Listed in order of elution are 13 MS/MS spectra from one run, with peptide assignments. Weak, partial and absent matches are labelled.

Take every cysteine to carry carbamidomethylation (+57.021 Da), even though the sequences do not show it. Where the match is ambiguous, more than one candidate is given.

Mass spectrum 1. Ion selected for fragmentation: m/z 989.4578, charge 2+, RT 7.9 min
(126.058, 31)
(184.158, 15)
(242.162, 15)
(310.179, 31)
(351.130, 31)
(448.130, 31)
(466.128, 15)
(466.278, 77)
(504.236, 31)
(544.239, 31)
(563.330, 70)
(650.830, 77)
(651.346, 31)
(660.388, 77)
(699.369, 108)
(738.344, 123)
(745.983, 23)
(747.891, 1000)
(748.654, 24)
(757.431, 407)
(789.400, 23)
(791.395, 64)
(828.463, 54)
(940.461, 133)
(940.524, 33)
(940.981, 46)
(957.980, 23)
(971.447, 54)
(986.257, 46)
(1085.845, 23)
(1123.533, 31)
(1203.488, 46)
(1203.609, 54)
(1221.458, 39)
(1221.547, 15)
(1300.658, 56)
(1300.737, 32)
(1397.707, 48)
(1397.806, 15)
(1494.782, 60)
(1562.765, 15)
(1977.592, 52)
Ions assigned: y4 466.28, y5 +P 563.33, y6 +P 660.39, y7 +P 757.43, y8 +A 828.46, y11 +PDY 1203.61, y12 +P 1300.66, y12^2 650.83, y13 +P 1397.71, y13^2 699.37, y14 +P 1494.78, y14^2 747.89, y15^2 +S 791.40, b11 1221.46, b4-H2O 466.13, b11-H2O 1203.49, precursor-H3PO4^2 940.46, int(PPDYA) 544.24
Proposed sequence: S(ph)QTSPPPPDYAPPPPPPR (70%); or SQTS(ph)PPPPDYAPPPPPPR (15%); or SQT(ph)SPPPPDYAPPPPPPR (10%)
Localization is not certain.
Precursor neutral mass: 1976.901 Da

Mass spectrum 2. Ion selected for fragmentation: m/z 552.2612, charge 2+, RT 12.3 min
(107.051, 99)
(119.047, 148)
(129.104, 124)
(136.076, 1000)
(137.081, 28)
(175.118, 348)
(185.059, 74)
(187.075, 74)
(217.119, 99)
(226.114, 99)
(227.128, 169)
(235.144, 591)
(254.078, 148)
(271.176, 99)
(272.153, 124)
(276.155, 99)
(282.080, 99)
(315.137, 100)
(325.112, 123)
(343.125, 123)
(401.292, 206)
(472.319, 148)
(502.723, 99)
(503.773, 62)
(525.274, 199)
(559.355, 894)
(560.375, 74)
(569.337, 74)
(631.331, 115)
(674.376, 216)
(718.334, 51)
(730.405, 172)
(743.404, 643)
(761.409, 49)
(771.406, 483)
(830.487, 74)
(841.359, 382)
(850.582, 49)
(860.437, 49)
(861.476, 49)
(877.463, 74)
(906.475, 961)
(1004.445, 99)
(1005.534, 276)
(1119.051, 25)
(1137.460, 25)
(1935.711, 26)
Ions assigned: y1 +R 175.12, y3 +LI 401.29, y4 +A 472.32, y5 +S 559.36, y6 +D 674.38, y8 +YS(ph) 1004.45, y8^2 502.72, y2-NH3 271.18, y7-H3PO4 743.40, y8-H3PO4 906.48, b7-H3PO4 718.33, a2 235.14, Imm-Y 136.08
Proposed sequence: VYS(ph)DSALIR (99%)
Chemical formula: C45H75N12O18P | Error: +1.7 ppm | Precursor neutral mass: 1102.508 Da | Order not shown by the fragments: Y2-S3

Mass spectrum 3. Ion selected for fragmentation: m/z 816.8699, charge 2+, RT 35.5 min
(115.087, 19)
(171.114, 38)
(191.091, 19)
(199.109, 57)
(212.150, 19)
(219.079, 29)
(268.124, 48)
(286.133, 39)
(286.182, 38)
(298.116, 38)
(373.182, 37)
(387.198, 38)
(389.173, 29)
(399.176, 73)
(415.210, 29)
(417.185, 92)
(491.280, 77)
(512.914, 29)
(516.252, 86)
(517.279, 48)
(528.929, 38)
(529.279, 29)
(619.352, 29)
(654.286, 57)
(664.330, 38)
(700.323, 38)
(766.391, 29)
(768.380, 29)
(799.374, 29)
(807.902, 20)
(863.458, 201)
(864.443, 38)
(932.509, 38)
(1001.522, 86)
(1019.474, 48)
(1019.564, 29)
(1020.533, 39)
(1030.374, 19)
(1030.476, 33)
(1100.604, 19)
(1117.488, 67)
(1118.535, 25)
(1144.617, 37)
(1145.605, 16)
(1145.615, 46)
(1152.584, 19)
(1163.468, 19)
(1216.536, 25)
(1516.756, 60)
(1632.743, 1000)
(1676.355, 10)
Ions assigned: y5 491.28, y6 +Q 619.35, y8 +PF 863.46, y9 +S(ph) 1030.48, y10 +S 1117.49, b2 +TP 199.11, b4 +SM 417.19, b5 +V 516.25, y9-H3PO4 932.51, b3-H2O 268.12, b4-H2O 399.18, a2 171.11, precursor 1632.74
Proposed sequence: TPSMVSS(ph)PFQGSLSK (95%)
Chemical formula: C67H110N17O26PS | Error: -0.8 ppm | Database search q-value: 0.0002 | Precursor neutral mass: 1631.725 Da | Order not shown by the fragments: T1-P2, S3-M4, P8-F9, G11-K15

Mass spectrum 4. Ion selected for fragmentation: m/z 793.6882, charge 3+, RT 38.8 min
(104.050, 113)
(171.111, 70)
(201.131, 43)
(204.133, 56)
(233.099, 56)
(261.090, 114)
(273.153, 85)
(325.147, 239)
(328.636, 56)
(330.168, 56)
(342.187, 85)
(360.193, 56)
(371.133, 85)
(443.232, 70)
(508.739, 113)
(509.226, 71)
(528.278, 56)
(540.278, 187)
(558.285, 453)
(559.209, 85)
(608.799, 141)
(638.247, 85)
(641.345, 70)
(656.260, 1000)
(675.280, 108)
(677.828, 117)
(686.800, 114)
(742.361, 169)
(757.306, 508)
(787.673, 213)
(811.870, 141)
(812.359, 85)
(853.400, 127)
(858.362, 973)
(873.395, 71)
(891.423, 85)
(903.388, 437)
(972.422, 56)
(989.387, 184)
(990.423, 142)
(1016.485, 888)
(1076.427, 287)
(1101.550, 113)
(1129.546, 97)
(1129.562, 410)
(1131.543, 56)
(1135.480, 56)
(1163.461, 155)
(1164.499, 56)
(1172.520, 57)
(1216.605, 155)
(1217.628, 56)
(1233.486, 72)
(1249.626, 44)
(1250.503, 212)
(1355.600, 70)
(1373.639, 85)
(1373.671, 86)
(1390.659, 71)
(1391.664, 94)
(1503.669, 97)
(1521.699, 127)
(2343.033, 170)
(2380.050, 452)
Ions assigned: y2 +GK 204.13, y3 +S(ph) 371.13, y5 +TS 559.21, y6 +P 656.26, y6^2 328.64, y7 +T 757.31, y8 +T 858.36, y9 +M 989.39, y10 +S 1076.43, y11 +S 1163.46, y12 +S 1250.50, b2 +ME 261.09, b5 +EER 675.28, b7 +VE 903.39, b8 +L 1016.49, b8^2 508.74, b9 +L 1129.56, b10 +S 1216.61, b10^2 608.80, b12 +SS 1390.66, b13 +M 1521.70, b14^2 +T 811.87, y3-H3PO4 273.15, y4-H3PO4 360.19, y6-H3PO4 558.29, y6-H2O 638.25, y7-H3PO4^2 330.17, y9-H3PO4 891.42, y12-NH3 1233.49, b12-NH3 1373.64, b13-H2O 1503.67, b15-H2O^2 853.40, a2 233.10, precursor-H2O^3 787.67, Imm-M 104.05, b12 M+1 1391.66
Proposed sequence: MEEERVELLSSSMTTPTSS(ph)GK (95%)
Chemical formula: C93H160N25O41PS2 | Error: +1.9 ppm | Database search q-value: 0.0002 | Precursor neutral mass: 2378.043 Da | Order not shown by the fragments: M1-E2, E3-R5, V6-E7, T17-S18, G20-K21

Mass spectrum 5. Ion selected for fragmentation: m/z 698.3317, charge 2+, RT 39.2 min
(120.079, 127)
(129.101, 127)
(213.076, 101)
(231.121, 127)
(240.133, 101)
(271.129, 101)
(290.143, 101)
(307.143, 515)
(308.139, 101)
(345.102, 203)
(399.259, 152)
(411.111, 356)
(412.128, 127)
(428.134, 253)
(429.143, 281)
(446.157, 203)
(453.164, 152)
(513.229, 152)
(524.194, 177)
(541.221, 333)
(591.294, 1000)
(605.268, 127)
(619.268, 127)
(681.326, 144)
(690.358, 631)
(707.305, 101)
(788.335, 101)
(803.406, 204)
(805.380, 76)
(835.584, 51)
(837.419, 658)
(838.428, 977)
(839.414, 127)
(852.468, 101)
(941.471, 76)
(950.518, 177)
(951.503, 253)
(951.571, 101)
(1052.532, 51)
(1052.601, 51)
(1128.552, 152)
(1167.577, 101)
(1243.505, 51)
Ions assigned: y2 +CK 307.14, y5 +GNI 591.29, y6 +V 690.36, y7 +F 837.42, y8 +L 950.52, b3 +DND 345.10, b4 +T 446.16, b7 +LFV 805.38, y1-H2O 129.10, b4-H2O 428.13, b5-H2O 541.22, b7-NH3 788.34, Imm-F 120.08
Proposed sequence: DNDTLFVGNICK (99%)
Chemical formula: C59H94N16O21S | Error: -0.8 ppm | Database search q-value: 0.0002 | Precursor neutral mass: 1394.649 Da | Order not shown by the fragments: D1-D3, G8-I10, C11-K12

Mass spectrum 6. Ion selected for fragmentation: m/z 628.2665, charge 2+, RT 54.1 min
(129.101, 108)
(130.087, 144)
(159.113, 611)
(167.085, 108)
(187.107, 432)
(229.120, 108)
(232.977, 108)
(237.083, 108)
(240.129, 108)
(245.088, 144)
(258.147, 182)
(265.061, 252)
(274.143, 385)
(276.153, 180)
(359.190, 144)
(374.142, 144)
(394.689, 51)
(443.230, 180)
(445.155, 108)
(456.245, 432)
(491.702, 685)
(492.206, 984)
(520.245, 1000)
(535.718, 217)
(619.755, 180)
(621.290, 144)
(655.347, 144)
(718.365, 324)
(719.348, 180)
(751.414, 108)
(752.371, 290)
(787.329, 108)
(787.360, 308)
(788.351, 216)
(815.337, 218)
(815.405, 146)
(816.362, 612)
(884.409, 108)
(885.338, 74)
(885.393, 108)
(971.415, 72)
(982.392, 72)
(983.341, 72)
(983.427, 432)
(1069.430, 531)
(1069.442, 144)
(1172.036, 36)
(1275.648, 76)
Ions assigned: y2 +EK 276.15, y4 +PM(ox) 520.25, y5 +T 621.29, y7 +S(ph)P 885.34, y8 +P 982.39, y8^2 491.70, y9 +S 1069.43, b2 +SV 187.11, b3 +S 274.14, y1-H2O 129.10, y1-NH3 130.09, y2-H2O 258.15, y3-CH4SO 359.19, y4-CH4SO 456.25, y7-H3PO4 787.36, y8-H3PO4 884.41, b8-H2O 815.34, a2 159.11, precursor-NH3^2 619.76
Proposed sequence: SVSPS(ph)PTPM(ox)EK (95%)
Chemical formula: C49H83N12O22PS | Error: -1.5 ppm | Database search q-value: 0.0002 | Precursor neutral mass: 1254.518 Da | Order not shown by the fragments: S1-V2, S5-P6, P8-M9, E10-K11

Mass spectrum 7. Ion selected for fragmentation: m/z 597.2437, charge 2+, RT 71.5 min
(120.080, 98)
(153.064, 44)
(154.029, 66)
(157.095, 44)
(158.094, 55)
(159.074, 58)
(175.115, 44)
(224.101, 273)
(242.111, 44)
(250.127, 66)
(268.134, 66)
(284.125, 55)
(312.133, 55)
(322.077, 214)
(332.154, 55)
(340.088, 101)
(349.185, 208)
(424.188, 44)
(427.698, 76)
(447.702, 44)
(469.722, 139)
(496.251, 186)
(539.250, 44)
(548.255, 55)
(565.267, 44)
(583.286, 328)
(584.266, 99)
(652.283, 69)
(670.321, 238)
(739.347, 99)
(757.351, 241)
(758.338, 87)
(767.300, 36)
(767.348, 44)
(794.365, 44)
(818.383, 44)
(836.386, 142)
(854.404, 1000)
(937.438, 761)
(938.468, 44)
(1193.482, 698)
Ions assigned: y3 +SSR 349.19, y4 +F 496.25, y5 +S 583.29, y6 +S 670.32, y7 +S 757.35, y8 +P 854.40, y8^2 427.70, b2 +AS 159.07, b3 +T(ph) 340.09, y1-NH3 158.09, y3-NH3 332.15, y5-H2O 565.27, y7-H2O 739.35, y8-H2O 836.39, y9-H3PO4 937.44, b3-H3PO4 242.11, b3-H2O 322.08, precursor-H3PO4^2 548.26, precursor 1193.48, Imm-F 120.08
Proposed sequence: AST(ph)PSSSFSSR (85%); or AS(ph)TPSSSFSSR (15%)
Localization is not certain.
Chemical formula: C45H73N14O22P | Error: -2.8 ppm | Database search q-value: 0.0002 | Precursor neutral mass: 1192.473 Da | Order not shown by the fragments: A1-S2, S9-R11

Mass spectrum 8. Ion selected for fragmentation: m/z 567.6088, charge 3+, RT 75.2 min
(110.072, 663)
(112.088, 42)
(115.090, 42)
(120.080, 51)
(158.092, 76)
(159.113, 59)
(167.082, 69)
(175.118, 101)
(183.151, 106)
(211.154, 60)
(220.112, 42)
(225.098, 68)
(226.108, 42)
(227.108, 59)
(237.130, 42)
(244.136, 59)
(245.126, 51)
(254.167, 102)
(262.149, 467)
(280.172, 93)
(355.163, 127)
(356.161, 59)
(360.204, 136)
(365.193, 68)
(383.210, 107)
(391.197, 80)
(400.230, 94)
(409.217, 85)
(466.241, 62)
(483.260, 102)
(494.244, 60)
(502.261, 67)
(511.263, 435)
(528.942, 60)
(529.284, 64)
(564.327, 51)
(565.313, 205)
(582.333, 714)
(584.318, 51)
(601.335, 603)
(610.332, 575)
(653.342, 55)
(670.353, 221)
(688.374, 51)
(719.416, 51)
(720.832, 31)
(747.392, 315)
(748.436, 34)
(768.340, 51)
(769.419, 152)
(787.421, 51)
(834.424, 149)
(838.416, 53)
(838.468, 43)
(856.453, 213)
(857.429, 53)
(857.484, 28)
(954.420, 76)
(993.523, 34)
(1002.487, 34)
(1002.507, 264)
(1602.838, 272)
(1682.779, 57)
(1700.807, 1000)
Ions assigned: y1 +R 175.12, y2 +S 262.15, y3 +E 391.20, y5 +PI 601.34, y6 +S(ph) 768.34, y8 +SV 954.42, b3 +RPE 383.21, b4 +Q 511.26, b5 +V 610.33, b6 +H 747.39, b7 +S 834.42, y1-NH3 158.09, y2-H2O 244.14, y2-NH3 245.13, y6-H3PO4 670.35, y7-H3PO4 769.42, y8-H3PO4 856.45, y9-H3PO4 993.52, b2-NH3 237.13, b3-H2O 365.19, b4-NH3 494.24, b9-H3PO4 1002.51, a5 582.33, precursor 1700.81, int(HS) 225.10, int(PEQ) 355.16, Imm-H 110.07, Imm-R-NH3 112.09
Proposed sequence: RPEQVHSVS(ph)PIESR (99%)
Chemical formula: C68H114N23O26P | Error: +0.2 ppm | Precursor neutral mass: 1699.805 Da | Order not shown by the fragments: R1-E3, P10-I11

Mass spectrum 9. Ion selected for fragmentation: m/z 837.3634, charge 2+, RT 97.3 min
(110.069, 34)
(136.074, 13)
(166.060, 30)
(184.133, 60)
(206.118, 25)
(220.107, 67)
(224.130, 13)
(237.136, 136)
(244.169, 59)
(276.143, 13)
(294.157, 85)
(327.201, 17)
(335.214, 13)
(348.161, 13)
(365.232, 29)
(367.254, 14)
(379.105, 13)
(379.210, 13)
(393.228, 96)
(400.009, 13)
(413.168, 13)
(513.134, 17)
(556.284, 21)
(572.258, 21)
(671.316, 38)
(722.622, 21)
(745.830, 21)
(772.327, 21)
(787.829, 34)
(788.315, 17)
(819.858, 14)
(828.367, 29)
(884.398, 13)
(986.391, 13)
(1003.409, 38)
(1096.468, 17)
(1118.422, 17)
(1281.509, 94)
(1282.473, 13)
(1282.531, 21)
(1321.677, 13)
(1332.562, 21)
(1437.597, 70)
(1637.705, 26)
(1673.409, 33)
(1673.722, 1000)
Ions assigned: y2 +PK 244.17, y6 772.33, y9 +GSS 1003.41, y10 +D 1118.42, y11 +Y 1281.51, y13 +GV 1437.60, y14^2 +H 787.83, b2 +VH 237.14, b3 +G 294.16, b4 +V 393.23, b5 +Y 556.28, b6 +D 671.32, y3-H2O 327.20, y9-NH3 986.39, b3-H2O 276.14, b9-H2O 884.40, a4 365.23, precursor-H2O^2 828.37, precursor 1673.72, Imm-H 110.07, Imm-Y 136.07
Proposed sequence: VHGVYDGSSPY(ph)STPK (85%); or VHGVYDGSSPYST(ph)PK (10%)
Localization is not certain.
Chemical formula: C71H105N18O27P | Error: -0.7 ppm | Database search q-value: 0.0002 | Precursor neutral mass: 1672.712 Da | Order not shown by the fragments: G7-S9, P10-T13, P14-K15

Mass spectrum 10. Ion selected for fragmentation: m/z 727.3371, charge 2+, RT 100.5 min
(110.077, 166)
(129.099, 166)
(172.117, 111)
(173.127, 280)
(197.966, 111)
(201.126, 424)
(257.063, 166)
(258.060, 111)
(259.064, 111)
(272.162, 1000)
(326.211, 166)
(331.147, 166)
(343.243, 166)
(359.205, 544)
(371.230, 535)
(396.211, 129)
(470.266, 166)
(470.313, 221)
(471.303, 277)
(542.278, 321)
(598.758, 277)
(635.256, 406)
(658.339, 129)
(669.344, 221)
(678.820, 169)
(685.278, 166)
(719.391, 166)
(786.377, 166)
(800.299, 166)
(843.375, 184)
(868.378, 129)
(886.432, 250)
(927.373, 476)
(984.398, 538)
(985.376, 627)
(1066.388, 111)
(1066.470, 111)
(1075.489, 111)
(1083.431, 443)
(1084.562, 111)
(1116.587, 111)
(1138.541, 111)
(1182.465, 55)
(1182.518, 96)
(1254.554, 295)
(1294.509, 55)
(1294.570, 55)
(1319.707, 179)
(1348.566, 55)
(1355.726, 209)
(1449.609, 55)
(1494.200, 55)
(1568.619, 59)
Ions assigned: y3 +PSR 359.21, y9 927.37, y10 +G 984.40, y11 +V 1083.43, y12 +V 1182.52, b2 +SI 201.13, b3 +A 272.16, b4 +V 371.23, a2 173.13
Proposed sequence: SIAVVGGADGTS(ph)PSR (75%); or SIAVVGGADGT(ph)SPSR (15%)
Localization is not certain.
Precursor neutral mass: 1452.660 Da

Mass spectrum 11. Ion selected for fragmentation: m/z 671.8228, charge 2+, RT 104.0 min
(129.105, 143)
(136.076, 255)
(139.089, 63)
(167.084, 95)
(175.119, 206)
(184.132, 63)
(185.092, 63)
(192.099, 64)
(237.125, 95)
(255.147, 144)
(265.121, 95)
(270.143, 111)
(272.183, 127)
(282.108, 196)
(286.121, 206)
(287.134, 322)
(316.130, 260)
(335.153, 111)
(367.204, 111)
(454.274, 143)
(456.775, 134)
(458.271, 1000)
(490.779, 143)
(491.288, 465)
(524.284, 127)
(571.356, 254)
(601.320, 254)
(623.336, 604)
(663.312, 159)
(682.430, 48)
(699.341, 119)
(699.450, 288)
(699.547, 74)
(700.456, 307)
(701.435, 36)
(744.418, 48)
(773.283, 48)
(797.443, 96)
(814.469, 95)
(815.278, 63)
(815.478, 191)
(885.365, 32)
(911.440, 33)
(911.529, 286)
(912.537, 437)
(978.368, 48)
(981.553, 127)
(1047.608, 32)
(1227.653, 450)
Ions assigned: y1 +R 175.12, y4 +PSV 458.27, y5 +L 571.36, y6 +K 699.45, y7 +D 814.47, y8 +P 911.53, b2 +YT 265.12, b7 885.37, y6-NH3 682.43, y7-NH3 797.44, y9-H3PO4^2 490.78, a2 237.13, precursor-NH3^2 663.31, Imm-Y 136.08
Proposed sequence: YTS(ph)PDKLPSVR (99%)
Chemical formula: C56H92N15O21P | Error: -1.4 ppm | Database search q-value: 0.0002 | Precursor neutral mass: 1341.631 Da | Order not shown by the fragments: Y1-T2, P8-V10

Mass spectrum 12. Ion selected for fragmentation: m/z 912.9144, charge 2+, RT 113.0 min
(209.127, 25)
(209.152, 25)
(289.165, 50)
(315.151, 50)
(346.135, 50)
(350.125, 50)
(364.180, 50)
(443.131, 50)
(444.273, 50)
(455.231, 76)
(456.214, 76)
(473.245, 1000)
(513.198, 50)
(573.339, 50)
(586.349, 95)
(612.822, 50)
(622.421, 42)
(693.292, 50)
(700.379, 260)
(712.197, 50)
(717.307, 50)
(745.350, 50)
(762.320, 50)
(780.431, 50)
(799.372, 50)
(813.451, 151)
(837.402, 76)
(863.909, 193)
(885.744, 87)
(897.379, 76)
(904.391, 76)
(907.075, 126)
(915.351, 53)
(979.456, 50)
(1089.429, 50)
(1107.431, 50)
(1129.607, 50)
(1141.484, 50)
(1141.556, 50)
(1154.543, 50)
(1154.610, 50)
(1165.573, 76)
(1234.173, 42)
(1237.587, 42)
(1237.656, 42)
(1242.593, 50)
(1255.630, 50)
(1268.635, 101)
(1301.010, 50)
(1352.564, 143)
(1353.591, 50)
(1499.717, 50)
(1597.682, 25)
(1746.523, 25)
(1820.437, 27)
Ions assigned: y2 +NR 289.17, y4 +PS 473.25, y6 +NI 700.38, y7 +L 813.45, y16 1597.68, b8 717.31, b14 1352.56, y4-H2O 455.23, y4-NH3 456.21, y12-H3PO4 1154.61, y13-H3PO4 1268.64, y16-H3PO4 1499.72, b12-H2O 1107.43, precursor-H3PO4^2 863.91, precursor-NH3^2 904.39, int(NSSG) 346.14
Proposed sequence: INSSGNSGS(ph)GALNIPSNR (60%); or INSSGNS(ph)GSGALNIPSNR (25%)
Localization is not certain.
Precursor neutral mass: 1823.814 Da

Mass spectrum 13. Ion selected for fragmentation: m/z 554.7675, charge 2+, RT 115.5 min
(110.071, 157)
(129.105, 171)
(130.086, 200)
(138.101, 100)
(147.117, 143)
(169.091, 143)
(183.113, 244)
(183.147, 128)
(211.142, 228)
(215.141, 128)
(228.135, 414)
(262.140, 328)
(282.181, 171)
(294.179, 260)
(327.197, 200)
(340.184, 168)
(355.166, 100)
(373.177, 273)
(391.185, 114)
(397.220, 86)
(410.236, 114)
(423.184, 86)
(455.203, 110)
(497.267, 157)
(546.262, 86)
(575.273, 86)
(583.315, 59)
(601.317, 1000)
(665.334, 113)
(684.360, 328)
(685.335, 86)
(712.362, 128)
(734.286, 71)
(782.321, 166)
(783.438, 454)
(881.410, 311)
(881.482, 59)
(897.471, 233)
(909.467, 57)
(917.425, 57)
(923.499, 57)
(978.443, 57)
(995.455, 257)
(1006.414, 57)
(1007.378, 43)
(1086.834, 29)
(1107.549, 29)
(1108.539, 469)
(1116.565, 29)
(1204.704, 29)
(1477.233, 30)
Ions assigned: y2 +DK 262.14, y3 +E 391.19, y5 +PL 601.32, y6 +T(ph) 782.32, y7 +V 881.41, y8 +N 995.46, b2 +IN 228.14, b3 +V 327.20, y1-NH3 130.09, y3-H2O 373.18, y5-H2O 583.32, y6-H3PO4 684.36, y7-H3PO4 783.44, y8-H3PO4 897.47, b4-H3PO4 410.24, precursor-NH3^2 546.26, precursor 1108.54
Proposed sequence: INVT(ph)PLEDK (99%)
Chemical formula: C45H78N11O19P | Error: -0.8 ppm | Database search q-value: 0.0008 | Precursor neutral mass: 1107.520 Da | Order not shown by the fragments: P5-L6, D8-K9

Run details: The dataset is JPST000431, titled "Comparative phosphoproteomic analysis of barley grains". The study asks how abscisic acid signalling through protein phosphorylation changes during after-ripening, when barley seed dormancy is lost. Phosphoproteomes of embryos from barley grains were compared. Recorded for this sample: organism: Hordeum vulgare; material: seed embryo; extract: phosphopeptide enrichment (HAMMOC). Digestion enzyme: trypsin. Instrument used: TripleTOF 5600.